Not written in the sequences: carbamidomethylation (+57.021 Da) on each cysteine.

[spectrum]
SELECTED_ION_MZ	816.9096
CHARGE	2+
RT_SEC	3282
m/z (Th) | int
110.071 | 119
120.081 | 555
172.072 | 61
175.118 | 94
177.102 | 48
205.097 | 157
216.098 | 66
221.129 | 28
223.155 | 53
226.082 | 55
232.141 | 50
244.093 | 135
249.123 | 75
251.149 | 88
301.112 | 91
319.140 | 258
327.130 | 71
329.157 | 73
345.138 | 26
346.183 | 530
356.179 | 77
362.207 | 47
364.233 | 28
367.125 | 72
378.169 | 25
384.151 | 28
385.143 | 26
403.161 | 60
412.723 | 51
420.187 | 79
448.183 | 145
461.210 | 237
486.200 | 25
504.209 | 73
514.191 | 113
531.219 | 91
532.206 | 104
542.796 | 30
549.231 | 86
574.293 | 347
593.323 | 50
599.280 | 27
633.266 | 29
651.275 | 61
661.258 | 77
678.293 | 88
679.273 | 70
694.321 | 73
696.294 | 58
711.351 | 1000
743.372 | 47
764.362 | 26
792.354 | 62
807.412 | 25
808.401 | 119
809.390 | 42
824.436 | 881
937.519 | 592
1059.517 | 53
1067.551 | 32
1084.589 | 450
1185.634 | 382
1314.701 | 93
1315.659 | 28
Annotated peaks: y1 at 175.118, y2 at 232.141, y3 at 346.183, y4 at 461.210, y5 at 574.293, y6 at 711.351, y7 at 824.436, y7^2+ at 412.723, y8 at 937.519, y9 at 1084.589, y9^2+ at 542.796, y10 at 1185.634, y10^2+ at 593.323, y13^2+ at 743.372, b2 at 205.097, b3 at 319.140, b4 at 448.183, b5 at 549.231, b6 at 696.294, b7 at 809.390, b9 at 1059.517, y3-NH3 at 329.157, y6-NH3 at 694.321, y7-NH3 at 807.412, y9-NH3 at 1067.551, b5-H2O at 531.219, b5-NH3 at 532.206, b6-H2O at 678.293, b6-NH3 at 679.273, b7-NH3 at 792.354, a2 at 177.102, a4 at 420.187, parent-NH3^2+ at 808.401, internal-GN at 172.072, internal-NE-CO at 216.098, internal-TF-CO at 221.129, internal-IH-CO at 223.155, internal-NE-H2O at 226.082, internal-NE at 244.093, internal-TF at 249.123, internal-IH at 251.149, internal-GNE at 301.112, internal-NET-H2O at 327.130, internal-NET at 345.138, internal-TFI at 362.207, internal-IIH at 364.233, internal-ETF at 378.169, Imm-H at 110.071, Imm-F at 120.081
Call: FGNETFIIHLDNGR
Assignment confidence: high, 99%
Modified residues: none
Elemental formula: C73H109N21O22
Monoisotopic mass: 1631.8056 Da
Error: -0.6 ppm
Backbone bonds with an ion: 13 of 13
Source protein: Extracellular serine/threonine protein kinase FAM20C (FAM20C, Q8IXL6)
Species: Homo sapiens
Measured neutral mass: 1631.805 Da

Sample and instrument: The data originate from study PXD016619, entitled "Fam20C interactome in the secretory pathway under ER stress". The material is from Homo sapiens. Sample conditions: strain: HepG2; material: cells; genotype: FLAG-tagged Fam20C overexpression; extract: anti-FLAG immunoprecipitation, in-gel digest. enzyme=trypsin. How were the spectra acquired? On Q Exactive, using HCD.